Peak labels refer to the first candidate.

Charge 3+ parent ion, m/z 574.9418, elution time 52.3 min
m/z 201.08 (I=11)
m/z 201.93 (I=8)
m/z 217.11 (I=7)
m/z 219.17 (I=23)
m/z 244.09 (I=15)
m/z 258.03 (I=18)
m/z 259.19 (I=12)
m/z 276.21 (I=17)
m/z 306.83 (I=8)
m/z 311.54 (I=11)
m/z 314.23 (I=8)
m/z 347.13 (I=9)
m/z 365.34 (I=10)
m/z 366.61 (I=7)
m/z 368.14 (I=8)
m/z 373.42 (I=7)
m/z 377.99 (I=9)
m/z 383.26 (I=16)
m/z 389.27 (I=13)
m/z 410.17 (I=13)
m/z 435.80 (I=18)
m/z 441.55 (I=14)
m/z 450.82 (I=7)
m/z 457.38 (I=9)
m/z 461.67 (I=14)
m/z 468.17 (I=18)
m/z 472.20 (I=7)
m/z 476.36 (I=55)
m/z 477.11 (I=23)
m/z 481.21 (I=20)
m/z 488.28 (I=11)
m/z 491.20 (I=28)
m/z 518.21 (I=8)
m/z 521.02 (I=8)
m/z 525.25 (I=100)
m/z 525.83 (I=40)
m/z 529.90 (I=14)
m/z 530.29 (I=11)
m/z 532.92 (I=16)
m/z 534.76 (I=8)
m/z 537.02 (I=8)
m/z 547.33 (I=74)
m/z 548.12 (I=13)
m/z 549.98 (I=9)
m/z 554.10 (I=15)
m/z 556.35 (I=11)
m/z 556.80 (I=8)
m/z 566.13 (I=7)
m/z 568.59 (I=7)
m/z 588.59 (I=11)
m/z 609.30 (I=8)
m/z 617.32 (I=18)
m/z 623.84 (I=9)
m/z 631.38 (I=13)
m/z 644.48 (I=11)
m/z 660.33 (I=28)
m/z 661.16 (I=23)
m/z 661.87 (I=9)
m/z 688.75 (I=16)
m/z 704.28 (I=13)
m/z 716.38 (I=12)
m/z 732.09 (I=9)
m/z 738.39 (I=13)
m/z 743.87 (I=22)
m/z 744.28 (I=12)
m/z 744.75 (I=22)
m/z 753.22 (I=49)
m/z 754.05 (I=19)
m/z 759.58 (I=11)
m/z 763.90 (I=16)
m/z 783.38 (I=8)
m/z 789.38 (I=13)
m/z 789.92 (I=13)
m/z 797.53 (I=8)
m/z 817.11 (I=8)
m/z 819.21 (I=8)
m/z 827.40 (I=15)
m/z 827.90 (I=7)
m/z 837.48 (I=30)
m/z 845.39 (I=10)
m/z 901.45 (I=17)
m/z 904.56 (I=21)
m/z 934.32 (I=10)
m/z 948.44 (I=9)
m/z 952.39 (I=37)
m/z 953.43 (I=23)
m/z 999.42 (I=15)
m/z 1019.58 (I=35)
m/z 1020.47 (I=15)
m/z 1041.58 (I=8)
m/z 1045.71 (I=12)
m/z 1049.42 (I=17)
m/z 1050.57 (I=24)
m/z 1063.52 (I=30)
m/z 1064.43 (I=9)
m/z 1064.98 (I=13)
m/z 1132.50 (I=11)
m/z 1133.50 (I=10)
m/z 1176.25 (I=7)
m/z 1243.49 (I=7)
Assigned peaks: 276.21 (y2 +EK), 389.27 (y3 +L), 476.36 (y4 +S), 547.33 (y5 +A), 660.33 (y6 +I), 904.56 (y8 +DE), 1019.58 (y9 +D), 753.22 (y13++), 219.17 (b2 +AM[Oxidation]), 410.17 (b7++), 1063.52 (b9 +DE), 1020.47 (y9 13C), 1064.43 (b9 13C)
Assignment: AM[Oxidation]EDKIDDEIASLEK - 99%
Mods: oxidation on M2
Molecular formula: C71H119N17O30S
Calculated mass: 1721.8029 Da
Precursor error: +0.4 ppm
Bond coverage: 8 of 14
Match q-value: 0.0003
Stretches of unproven order: A1-M2, E3-I6, D8-E9, E14-K15

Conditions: organism=Arabidopsis thaliana. The sample: genotype: DCS5 overexpression (YFP tag); treatment: immunoprecipitation bait DCS5 (YFP tag). Protein cleavage by trypsin. Instrument = Orbitrap Fusion; fragmentation = HCD. Low-resolution MS/MS; allow 0.5 m/z on fragment masses.